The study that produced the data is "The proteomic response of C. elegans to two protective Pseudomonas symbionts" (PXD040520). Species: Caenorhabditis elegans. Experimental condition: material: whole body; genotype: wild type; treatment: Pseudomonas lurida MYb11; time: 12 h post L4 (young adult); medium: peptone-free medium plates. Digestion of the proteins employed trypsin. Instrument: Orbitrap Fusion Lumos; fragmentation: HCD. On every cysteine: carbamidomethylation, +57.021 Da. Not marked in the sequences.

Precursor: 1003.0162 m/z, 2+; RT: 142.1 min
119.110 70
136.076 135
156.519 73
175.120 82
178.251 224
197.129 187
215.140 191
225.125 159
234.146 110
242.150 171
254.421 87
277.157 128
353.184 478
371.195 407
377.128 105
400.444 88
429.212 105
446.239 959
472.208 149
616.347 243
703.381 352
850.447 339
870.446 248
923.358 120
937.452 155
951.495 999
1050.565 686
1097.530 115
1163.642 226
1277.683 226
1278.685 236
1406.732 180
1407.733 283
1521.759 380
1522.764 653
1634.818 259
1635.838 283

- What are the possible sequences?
  ELQIDENLVTFSGLPSSR
Estimated confidence: near certain, 99%

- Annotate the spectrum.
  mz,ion
175.12,y1
446.24,y4
616.35,y6
703.38,y7
850.45,y8
951.50,y9
1050.57,y10
1163.64,y11
1277.68,y12
1406.73,y13
1521.76,y14
371.20,b3
429.21,y4-NH3
225.13,b2-H2O
353.18,b3-H2O
215.14,a2
242.15,LQ internal
472.21,IDEN internal
1278.69,y12 M+1
1407.73,y13 M+1
1522.76,y14 M+1